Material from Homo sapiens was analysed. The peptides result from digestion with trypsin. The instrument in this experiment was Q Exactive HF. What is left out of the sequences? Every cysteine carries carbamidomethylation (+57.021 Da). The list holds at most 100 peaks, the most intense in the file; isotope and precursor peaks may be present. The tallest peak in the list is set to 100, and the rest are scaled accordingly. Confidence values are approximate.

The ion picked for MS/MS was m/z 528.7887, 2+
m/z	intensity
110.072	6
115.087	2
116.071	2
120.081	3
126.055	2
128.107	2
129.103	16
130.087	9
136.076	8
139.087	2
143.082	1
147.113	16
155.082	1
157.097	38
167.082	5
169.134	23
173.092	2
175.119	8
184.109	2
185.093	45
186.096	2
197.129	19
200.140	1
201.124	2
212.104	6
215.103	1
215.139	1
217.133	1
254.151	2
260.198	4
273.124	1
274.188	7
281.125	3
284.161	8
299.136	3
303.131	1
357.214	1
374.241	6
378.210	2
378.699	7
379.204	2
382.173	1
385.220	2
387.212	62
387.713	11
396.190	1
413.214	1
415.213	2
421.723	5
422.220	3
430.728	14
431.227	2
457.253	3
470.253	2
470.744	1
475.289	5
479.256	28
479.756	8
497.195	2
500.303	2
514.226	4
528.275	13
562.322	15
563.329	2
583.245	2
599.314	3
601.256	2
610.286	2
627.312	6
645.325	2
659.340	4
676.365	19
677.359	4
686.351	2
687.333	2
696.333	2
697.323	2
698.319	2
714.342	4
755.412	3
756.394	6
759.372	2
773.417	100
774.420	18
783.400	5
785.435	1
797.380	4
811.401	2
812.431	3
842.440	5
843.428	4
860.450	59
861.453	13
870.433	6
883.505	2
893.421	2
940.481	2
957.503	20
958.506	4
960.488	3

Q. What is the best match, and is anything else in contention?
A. VPSPNSTNLK (almost certain, 99%)

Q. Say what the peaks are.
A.
ion	m/z
y7	773.417
y7++	387.212
y8	860.450
internal PS	185.093
internal PS-CO	157.097
y9++	479.256
a2	169.134
y9	957.503
b2	197.129
y6	676.365
y7 13C	774.420
y1-H2O	129.103
y1	147.113
y5	562.322
y8++	430.728
y8 13C	861.453
y7++ 13C	387.713
y1-NH3	130.087
b3	284.161
y9++ 13C	479.756
y7-NH3++	378.699
internal PN	212.104
y7-NH3	756.394
internal PNSTNL	627.312
y3	374.241
y8-H2O++	421.723
y8-H2O	842.440
internal PS-H2O	167.082
y4	475.289
y9 13C	958.506
y2	260.198
internal PNSTN	514.226
y6-NH3	659.340
y8-NH3	843.428
b8	797.380
internal SPN	299.136
y7-H2O	755.412
internal SPN-H2O	281.125
y8++ 13C	431.227
y9-H2O++	470.253
internal PN-CO	184.109
y7-H2O++	378.210
internal PS 13C	186.096
y5 13C	563.329
y9-NH3	940.481
y7-NH3++ 13C	379.204
y9-NH3++	470.744
y3-NH3	357.214
internal NST	303.131
internal PSPN	396.190

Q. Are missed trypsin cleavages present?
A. Count: 0.

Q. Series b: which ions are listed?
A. b2, b3 and b8.